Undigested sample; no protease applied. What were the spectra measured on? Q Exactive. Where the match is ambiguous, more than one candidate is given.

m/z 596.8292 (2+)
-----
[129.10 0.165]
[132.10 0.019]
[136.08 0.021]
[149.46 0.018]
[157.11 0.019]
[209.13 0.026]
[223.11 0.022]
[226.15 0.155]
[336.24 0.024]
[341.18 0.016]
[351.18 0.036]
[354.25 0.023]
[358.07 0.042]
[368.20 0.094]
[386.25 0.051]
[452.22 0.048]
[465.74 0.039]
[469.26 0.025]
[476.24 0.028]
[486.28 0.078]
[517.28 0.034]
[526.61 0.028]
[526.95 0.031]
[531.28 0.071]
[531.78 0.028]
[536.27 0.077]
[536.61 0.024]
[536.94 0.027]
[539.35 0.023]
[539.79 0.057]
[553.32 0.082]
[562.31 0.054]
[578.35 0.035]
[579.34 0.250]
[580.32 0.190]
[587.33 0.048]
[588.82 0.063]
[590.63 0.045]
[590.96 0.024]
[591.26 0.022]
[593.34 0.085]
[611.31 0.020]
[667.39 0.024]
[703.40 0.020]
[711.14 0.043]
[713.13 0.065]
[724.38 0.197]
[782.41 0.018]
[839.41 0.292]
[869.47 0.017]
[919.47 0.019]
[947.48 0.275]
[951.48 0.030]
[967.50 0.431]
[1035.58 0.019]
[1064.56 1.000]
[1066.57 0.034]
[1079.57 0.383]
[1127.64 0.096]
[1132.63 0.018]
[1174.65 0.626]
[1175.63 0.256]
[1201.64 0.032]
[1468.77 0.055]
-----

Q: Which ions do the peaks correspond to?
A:
132.10 → y1
593.34 → y5
724.38 → y6
839.41 → y7
967.50 → y8
1064.56 → y9
226.15 → b2
354.25 → b3
531.28 → b9^2
209.13 → b2-NH3
336.24 → b3-H2O
341.18 → PKD internal

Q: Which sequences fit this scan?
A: KPKDMGFTRL (confident, 99%)

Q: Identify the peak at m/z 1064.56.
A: m/z 1064.56 = y9; the last 9 residues (PKDMGFTRL), charge 1+.

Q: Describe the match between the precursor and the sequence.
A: Since the calculated m/z is 596.8290, the error works out to +0.4 ppm.